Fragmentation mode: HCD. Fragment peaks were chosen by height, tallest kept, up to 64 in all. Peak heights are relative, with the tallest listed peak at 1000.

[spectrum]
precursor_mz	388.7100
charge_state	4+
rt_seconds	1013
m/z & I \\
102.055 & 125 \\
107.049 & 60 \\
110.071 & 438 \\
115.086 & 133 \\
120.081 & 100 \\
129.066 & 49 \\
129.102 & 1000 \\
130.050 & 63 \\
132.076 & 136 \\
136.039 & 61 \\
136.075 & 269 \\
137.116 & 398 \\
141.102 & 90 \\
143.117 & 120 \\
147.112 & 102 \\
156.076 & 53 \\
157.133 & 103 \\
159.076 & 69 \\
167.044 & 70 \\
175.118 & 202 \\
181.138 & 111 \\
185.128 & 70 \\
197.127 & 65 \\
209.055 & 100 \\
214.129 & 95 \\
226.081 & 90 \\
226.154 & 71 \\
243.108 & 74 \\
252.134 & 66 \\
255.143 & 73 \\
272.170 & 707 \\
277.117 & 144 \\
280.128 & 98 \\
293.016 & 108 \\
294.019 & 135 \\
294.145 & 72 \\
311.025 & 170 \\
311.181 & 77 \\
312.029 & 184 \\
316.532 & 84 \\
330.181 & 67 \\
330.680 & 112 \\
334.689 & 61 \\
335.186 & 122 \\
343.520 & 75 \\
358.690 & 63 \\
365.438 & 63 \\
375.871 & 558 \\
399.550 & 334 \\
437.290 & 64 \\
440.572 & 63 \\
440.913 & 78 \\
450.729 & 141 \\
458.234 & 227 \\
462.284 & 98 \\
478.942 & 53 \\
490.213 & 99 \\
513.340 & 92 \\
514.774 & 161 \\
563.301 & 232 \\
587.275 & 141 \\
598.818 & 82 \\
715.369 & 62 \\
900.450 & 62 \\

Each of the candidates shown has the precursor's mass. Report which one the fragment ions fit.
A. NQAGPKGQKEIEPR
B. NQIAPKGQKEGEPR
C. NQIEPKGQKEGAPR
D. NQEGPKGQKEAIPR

The answer is B, NQIAPKGQKEGEPR.

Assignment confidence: firm, 99%
Fragment ions: 102.055 is Imm-E; 175.118 is y(1); 226.081 is b(2)-NH3; 243.108 is b(2); 255.143 is y(2)-NH3; 272.170 is y(2); 294.145 is y(5) 2+; 343.520 is y(9) 3+; 375.871 is y(10) 3+; 399.550 is y(11) 3+; 450.729 is y(8) 2+; 458.234 is y(4); 514.774 is y(9) 2+; 563.301 is y(10) 2+; 587.275 is y(5); 598.818 is y(11) 2+; 715.369 is y(6); 900.450 is y(8)